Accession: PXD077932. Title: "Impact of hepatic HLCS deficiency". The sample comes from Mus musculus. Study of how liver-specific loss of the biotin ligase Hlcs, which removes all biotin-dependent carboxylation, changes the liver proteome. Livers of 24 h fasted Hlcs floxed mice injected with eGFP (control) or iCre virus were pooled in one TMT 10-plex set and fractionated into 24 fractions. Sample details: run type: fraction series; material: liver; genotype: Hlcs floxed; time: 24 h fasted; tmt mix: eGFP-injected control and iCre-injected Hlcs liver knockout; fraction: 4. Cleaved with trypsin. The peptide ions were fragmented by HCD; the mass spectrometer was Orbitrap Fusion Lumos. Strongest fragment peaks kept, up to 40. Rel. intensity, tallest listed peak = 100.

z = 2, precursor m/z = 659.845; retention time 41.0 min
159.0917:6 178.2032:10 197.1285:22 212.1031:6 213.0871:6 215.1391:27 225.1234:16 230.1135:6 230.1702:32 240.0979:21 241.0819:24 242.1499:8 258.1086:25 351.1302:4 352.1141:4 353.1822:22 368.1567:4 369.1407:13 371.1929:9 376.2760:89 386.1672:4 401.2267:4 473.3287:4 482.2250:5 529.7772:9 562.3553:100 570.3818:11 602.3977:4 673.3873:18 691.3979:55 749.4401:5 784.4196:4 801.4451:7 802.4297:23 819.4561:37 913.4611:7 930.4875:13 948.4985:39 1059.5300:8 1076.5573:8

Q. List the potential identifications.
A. ELQEQEWK[TMT6plex], 0.99

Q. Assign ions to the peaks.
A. 562.3553 = y2, 376.2760 = y1, 691.3979 = y3, 948.4985 = y5, 819.4561 = y4, 230.1702 = whole tag, 215.1391 = a2, 258.1086 = QE internal, 802.4297 = y4-17, 353.1822 = b3-18, 240.0979 = QE-18 internal, 673.3873 = y3-18, 225.1234 = b2-18, 930.4875 = y5-18, 529.7772 = y6-18(2+), 371.1929 = b3, 242.1499 = LQ internal, 1059.5300 = y6-17, 1076.5573 = y6, 801.4451 = y4-18, 230.1135 = QE-28 internal, 159.0917 = Imm-W, 482.2250 = b4-18, 401.2267 = y4-18(2+), 368.1567 = QEQ-18 internal, 386.1672 = QEQ internal